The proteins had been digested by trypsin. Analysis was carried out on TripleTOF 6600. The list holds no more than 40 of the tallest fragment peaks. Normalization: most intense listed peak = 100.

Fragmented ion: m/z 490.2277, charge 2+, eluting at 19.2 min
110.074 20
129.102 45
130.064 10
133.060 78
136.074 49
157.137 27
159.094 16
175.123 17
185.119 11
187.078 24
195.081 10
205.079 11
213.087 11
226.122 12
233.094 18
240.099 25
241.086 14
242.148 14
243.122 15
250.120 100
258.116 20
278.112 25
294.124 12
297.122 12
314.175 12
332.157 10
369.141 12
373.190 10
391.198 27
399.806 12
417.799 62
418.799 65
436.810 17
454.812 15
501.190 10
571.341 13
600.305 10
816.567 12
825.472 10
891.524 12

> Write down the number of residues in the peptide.
Length: 8 residues.

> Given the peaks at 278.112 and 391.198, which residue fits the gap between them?
The spacing of 113.086 matches leucine or isoleucine (L/I), whose residue mass is 113.084.

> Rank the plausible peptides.
1. NYIQEQAN - 90%

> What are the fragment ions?
y1 = 133.060; y3 = 332.157; b2 = 278.112; b3 = 391.198; b3-H2O = 373.190; a2 = 250.120; imm Y = 136.074